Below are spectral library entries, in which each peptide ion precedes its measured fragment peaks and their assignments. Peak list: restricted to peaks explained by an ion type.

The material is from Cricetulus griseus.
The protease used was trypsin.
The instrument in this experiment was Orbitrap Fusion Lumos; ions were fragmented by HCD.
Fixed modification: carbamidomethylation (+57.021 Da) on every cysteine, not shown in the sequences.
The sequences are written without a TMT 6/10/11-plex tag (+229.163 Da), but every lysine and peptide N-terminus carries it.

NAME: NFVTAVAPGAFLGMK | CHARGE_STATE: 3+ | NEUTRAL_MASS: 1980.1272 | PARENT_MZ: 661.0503
"mass/charge","Rel. Int.","ion"
"120.081","0.270","imm F"
"155.082","0.219","int(PG)"
"226.119","0.460","int(APG)"
"230.170","0.408","intact tag"
"373.189","0.096","int(PGAF)"
"376.276","0.438","y1"
"491.282","0.225","b2"
"507.317","0.244","y2"
"564.338","1.000","y3"
"590.351","0.221","b3"
"673.387","0.174","b4-H2O"
"677.422","0.309","y4"
"691.398","0.370","b4"
"734.441","0.105","a5"
"744.424","0.124","b5-H2O"
"762.435","0.716","b5"
"824.490","0.168","y5"
"833.507","0.075","a6"
"861.504","0.537","b6"
"932.541","0.434","b7"
"952.546","0.057","y7"
"1049.604","0.115","y8"
"1157.644","0.057","b10"
//
Certainty: 0.99